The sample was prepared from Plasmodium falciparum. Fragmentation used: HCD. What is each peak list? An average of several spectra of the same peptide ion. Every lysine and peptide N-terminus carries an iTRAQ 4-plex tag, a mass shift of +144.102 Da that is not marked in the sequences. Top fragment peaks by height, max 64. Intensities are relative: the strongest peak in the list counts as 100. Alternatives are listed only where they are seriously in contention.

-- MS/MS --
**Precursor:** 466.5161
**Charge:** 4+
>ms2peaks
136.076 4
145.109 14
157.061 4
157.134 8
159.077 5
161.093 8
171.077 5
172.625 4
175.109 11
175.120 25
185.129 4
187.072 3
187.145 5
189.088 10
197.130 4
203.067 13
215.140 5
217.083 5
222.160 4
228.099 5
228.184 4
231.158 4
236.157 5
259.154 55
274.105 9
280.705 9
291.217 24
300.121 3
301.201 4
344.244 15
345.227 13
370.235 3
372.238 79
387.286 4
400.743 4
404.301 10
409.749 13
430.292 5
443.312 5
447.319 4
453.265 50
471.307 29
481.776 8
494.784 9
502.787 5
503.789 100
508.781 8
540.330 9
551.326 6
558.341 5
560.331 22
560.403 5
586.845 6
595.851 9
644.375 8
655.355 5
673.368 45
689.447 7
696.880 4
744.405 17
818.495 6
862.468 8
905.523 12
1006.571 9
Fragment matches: 175.120 y1, 447.319 y2, 560.403 y3, 280.705 y3^2, 689.447 y4, 345.227 y4^2, 818.495 y5, 409.749 y5^2, 905.523 y6, 453.265 y6^2, 1006.571 y7, 503.789 y7^2, 560.331 y8^2, 595.851 y9^2, 696.880 y11^2, 259.154 b1, 372.238 b2, 471.307 b3, 558.341 b4, 673.368 b5, 744.405 b6, 430.292 y2-NH3, 400.743 y5-H2O^2, 494.784 y7-H2O^2, 551.326 y8-H2O^2, 586.845 y9-H2O^2, 540.330 b4-H2O, 655.355 b5-H2O, 231.158 a1, 344.244 a2, 443.312 a3, 157.134 int. AL-CO, 159.077 int. DA-CO, 161.093 int. TS-CO, 171.077 int. TS-H2O, 185.129 int. AL, 187.072 int. DA, 187.145 int. LT-CO, 189.088 int. TS, 197.130 int. LT-H2O, 203.067 int. SD, 215.140 int. LT, 217.083 int. SE, 274.105 int. SDA, 644.375 int. EEIK, 145.109 whole tag
Sequences that fit:
1. NIVSDALTSEEIKR [secure, 99%]
PTMs: only the fixed ones
Explained intensity: 86%
From protein: High molecular weight rhoptry protein 2 (RhopH2, C0H571)
Protein positions: 1267-1280
Organism: Plasmodium falciparum
Residues whose order the peaks leave open: none